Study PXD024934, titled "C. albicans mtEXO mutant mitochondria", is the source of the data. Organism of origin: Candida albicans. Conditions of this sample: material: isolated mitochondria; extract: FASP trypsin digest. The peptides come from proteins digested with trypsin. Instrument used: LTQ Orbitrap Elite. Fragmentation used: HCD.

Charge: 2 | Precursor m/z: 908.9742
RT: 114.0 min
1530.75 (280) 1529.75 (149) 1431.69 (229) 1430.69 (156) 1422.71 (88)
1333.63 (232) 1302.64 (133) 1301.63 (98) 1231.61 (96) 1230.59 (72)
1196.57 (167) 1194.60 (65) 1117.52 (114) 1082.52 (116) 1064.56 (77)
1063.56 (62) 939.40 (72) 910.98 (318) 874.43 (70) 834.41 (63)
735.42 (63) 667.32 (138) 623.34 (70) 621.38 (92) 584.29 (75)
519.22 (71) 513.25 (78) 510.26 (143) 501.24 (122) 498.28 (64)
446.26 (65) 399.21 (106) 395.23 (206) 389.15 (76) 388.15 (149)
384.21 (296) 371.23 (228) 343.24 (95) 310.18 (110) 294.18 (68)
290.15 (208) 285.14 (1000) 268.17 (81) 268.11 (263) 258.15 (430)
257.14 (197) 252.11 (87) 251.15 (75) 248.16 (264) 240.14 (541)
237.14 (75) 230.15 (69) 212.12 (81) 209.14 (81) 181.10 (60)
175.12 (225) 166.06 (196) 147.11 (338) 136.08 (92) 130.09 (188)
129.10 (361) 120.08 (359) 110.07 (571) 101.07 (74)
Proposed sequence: GTVLLHNAQEMLDFTK 99%
Modified residues: none
Chemical formula: C80H129N21O25S
Precursor mass error: +8.2 ppm
Explained intensity: 48%
Bond coverage: 11 of 15
Protein: CCT-theta (CCT8, Q5AB74)
Species: Candida albicans
Residues the ladder does not order: G1-V3, A8-E10
Explained peaks: 101.07 (imm Q), 110.07 (imm H), 120.08 (imm F), 129.10 (y1-H2O), 130.09 (y1-NH3), 147.11 (y1), 230.15 (a3), 240.14 (b3-H2O), 248.16 (y2), 251.15 (internal LH), 252.11 (internal HN), 258.15 (b3), 343.24 (a4), 371.23 (b4), 389.15 (internal QEM), 395.23 (y3), 510.26 (y4), 621.38 (b6), 623.34 (y5), 667.32 (y11²⁺), 735.42 (b7), 1063.56 (b10), 1064.56 (b10 isotope), 1082.52 (y9), 1194.60 (b11), 1196.57 (y10), 1333.63 (y11), 1422.71 (b13)
Probably mixed in: FHVEALNELLENDDR, charge 2, m/z 907.44; its peaks: 175.12 (y1), 285.14 (b2), 290.15 (y2), 384.21 (b3), 513.25 (b4), 519.22 (y4), 584.29 (b5), 874.43 (y7), 1117.52 (y9), 1301.63 (y11), 1430.69 (y12), 1529.75 (y13)